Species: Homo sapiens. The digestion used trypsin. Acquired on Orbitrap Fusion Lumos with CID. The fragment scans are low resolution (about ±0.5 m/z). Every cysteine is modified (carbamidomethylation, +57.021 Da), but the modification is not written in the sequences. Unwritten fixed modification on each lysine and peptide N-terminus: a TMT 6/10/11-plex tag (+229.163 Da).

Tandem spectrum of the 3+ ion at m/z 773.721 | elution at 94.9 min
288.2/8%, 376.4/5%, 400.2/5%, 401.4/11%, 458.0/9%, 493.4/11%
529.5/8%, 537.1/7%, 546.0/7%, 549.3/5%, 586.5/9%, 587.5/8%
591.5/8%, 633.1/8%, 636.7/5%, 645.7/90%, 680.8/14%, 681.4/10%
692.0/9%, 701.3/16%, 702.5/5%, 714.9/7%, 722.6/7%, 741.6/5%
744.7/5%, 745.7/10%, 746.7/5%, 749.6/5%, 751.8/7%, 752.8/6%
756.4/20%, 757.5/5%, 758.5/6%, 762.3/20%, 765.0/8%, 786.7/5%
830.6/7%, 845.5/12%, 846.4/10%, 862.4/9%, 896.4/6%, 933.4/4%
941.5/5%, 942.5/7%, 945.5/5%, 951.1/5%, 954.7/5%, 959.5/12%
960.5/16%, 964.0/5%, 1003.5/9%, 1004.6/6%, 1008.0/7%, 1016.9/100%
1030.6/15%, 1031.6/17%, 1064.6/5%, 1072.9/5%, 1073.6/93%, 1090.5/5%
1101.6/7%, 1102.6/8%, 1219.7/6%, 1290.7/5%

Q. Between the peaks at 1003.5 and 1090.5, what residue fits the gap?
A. The peaks are 87.0 apart, matching serine (S) with residue mass 87.0.

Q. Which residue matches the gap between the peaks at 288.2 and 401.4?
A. The step is 113.2; leucine or isoleucine (L/I) has residue mass 113.1 and matches it.

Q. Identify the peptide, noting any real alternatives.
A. {"AVEGCVSASQAAT(+27.99)EDGQLLR": "90%"}

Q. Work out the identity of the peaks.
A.
y2	288.2
y3	401.4
y5	586.5
y6	701.3
y7	830.6
y8	959.5
y9	1030.6
y10	1101.6
b2	400.2
b6	845.5
b8	1003.5
b9	1090.5
b11++	645.7
b12++	680.8
b13++	745.7
b18++	1016.9
y8-H2O	941.5
y8-NH3	942.5
b17-H2O++	951.1
y4 or b3	529.5
b8 13C	1004.6

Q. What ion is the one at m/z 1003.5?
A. mz=1003.5; ion=b8; description=the first 8 residues (AVEGCVSA), charge 1+

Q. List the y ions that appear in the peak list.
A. y2, y3, y5, y6, y7, y8, y9 and y10.

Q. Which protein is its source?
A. Talin-1 (TLN1, Q9Y490), residues 746 to 765.